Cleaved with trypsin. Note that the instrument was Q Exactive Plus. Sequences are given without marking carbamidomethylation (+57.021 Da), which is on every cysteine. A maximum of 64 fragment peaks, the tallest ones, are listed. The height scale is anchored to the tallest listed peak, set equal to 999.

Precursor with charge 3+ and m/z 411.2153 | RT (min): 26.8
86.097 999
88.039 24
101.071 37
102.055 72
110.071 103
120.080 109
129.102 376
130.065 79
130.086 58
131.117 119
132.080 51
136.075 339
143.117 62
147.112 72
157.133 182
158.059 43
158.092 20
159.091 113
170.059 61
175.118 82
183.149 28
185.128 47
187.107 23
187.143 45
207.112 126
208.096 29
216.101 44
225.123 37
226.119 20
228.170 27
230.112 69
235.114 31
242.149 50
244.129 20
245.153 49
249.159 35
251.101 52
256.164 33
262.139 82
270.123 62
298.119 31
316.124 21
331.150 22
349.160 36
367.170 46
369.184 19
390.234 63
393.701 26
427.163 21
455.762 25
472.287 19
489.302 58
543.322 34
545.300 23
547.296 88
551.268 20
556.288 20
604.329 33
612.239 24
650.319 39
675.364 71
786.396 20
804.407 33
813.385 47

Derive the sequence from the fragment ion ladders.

Precursor record: m/z 411.2153 | charge 3+ | neutral mass 1230.624 Da.

y series from the C-terminal end, starting value H2O + H+ (19.018):
y1 147.112: +128.094 = K
y2 262.139: +115.027 = D
y3 390.234: +128.095 = K
y4 489.302: +99.068 = V
y5 604.329: +115.027 = D
y6 675.364: +71.035 = A
y7 804.407: +129.043 = E
Spacing between the final y ion and MH+: 427.22 = an unread stretch

From these steps alone: (427.22 Da)EADVKDK.

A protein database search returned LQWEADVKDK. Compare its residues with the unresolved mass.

LQW weighs 427.222, for the gap of 427.22.
Calculated mass 1230.624 Da; observed 1230.624 Da.

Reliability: 0.99
Ions assigned: Imm-L/I 86.097, Imm-D 88.039, Imm-Q 101.071, Imm-E 102.055, y1-H2O 129.102, y1-NH3 130.086, y1 147.112, Imm-W 159.091, y3-NH3²⁺ 187.107, b2-NH3 225.123, b2 242.149, y2-H2O 244.129, y4²⁺ 245.153, y2 262.139, y3 390.234, y7-H2O²⁺ 393.701, y4 489.302, y9-NH3²⁺ 551.268, y5 604.329, y6 675.364, y7-H2O 786.396, y7 804.407